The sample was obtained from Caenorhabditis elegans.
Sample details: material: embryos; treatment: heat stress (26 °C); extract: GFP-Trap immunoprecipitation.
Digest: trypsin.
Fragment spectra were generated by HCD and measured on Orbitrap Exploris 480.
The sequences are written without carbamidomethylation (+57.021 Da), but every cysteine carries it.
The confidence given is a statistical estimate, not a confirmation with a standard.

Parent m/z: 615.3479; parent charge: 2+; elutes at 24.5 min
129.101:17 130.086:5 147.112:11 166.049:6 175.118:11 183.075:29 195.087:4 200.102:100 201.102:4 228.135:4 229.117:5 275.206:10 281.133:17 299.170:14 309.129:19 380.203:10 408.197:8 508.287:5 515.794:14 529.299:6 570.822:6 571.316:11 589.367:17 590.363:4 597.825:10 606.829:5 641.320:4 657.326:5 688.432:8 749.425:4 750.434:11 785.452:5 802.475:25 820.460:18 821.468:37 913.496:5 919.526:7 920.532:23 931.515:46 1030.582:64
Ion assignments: 147.112: y1, 275.206: y2, 589.367: y5, 688.432: y6, 802.475: y7, 931.515: y8, 1030.582: y9, 515.794: y9²⁺, 200.102: b2, 299.170: b3, 641.320: b6, 129.101: y1-H2O, 130.086: y1-NH3, 785.452: y7-NH3, 913.496: y8-H2O, 570.822: y10-H2O²⁺, 571.316: y10-NH3²⁺, 183.075: b2-NH3, 606.829: p-NH3²⁺, 228.135: internal QV, 229.117: internal VE
Match: AQVENVSNIKK (prob. 99%)
Modified residues: none
Formula: C52H92N16O18
Mass error: +3.0 ppm
Explained intensity: 66%
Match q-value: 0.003
Measured neutral mass: 1228.681 Da
Order not fixed by the main ion series: A1-Q2, S7-I9